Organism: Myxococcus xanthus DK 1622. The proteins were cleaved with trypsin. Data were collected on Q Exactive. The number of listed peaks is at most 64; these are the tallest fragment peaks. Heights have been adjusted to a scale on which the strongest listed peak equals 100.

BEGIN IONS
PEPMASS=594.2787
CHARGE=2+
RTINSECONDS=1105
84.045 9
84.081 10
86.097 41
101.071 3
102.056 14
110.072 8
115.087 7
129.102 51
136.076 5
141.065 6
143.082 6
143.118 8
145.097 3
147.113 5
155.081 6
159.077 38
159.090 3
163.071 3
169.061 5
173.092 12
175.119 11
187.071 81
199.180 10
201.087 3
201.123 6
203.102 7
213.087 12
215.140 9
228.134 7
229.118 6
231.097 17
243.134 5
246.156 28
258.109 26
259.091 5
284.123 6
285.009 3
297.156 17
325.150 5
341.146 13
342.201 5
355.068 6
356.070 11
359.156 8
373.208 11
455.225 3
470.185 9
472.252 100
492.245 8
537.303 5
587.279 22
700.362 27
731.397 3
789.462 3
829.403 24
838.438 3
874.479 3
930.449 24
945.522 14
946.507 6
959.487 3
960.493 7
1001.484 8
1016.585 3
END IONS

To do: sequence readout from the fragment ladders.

The precursor, m/z 594.2787 with charge state 2+, has neutral mass 1186.543 Da.

y series (read from the C-terminus; start 19.018, water plus a proton):
y1 175.119: +156.101 = R
y2 246.156: +71.037 = A
y4 472.252: +226.096 = perhaps E + P (order unknown)
y5 587.279: +115.027 = D
y6 700.362: +113.083 = L/I
y7 829.403: +129.041 = E
y8 930.449: +101.046 = T
y9 1001.484: +71.035 = A
Between the last y ion and the whole peptide (MH+): 186.07 = perhaps W, or A + D, or E + G (order unknown)

The b ladder begins at 1.007 (a proton) and is read from the N-terminus:
b 187.071: +186.064 = perhaps W, or A + D, or E + G (order unknown)
b 258.109: +71.038 = A
b 359.156: +101.047 = T

Putting the steps together: (186.064 Da)ATELD(226.096 Da)AR. This is not a full sequence. L stands for leucine or isoleucine, which have the same mass.

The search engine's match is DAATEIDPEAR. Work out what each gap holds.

186.064 = DA (calculated 186.064)
226.096 = PE (calculated 226.095)
Whole peptide: calculated 1186.547 Da, measured 1186.543.

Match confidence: high, 99%
Assignments: 84.045 [imm E-H2O], 86.097 [imm L/I], 102.056 [imm E], 115.087 [int AA-CO], 143.082 [int AA], 145.097 [int AT-CO], 155.081 [int AT-H2O], 159.077 [a2], 169.061 [b2-H2O], 173.092 [int AT], 175.119 [y1], 187.071 [b2], 201.087 [int EA], 201.123 [int ID-CO], 203.102 [int TE-CO], 213.087 [int DP], 215.140 [int EI-CO], 229.118 [int ID], 231.097 [int TE], 243.134 [int EI], 246.156 [y2], 258.109 [b3], 341.146 [b4-H2O], 359.156 [b4], 455.225 [y4-NH3], 470.185 [b5-H2O], 472.252 [y4], 492.245 [y9-H2O++], 587.279 [y5], 700.362 [y6], 829.403 [y7], 930.449 [y8], 1001.484 [y9]